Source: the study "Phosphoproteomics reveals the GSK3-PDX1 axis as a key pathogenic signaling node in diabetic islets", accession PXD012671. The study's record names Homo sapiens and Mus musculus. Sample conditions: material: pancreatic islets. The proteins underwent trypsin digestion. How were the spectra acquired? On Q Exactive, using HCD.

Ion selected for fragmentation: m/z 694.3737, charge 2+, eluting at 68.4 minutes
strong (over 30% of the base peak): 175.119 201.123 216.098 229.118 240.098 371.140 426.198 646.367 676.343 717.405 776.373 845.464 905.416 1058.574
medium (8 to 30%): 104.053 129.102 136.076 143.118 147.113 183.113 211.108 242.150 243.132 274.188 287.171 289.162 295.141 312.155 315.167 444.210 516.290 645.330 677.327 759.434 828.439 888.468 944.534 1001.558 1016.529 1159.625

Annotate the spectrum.
y(1) 175.12 | y(2) 274.19 | y(6) 646.37 | y(7) 717.41 | y(8) 845.46 | y(9) 944.53 | y(10) 1001.56 | y(11) 1058.57 | y(12) 1159.63 | b(2) 229.12 | b(5) 444.21 | y(8)-NH3 828.44 | b(2)-H2O 211.11 | b(3)-H2O 312.16 | b(5)-H2O 426.20 | a(2) 201.12 | internal TGG 216.10 | internal VTGG 315.17

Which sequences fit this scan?
EVTGGVQAPFGAVR
Probability: 99%

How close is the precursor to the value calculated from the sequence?
By calculation the m/z is 694.3701, which means an error of +5.2 ppm.

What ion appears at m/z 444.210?
m/z 444.210 is assigned as b(5), that is, the first 5 residues (EVTGG), charge 1+.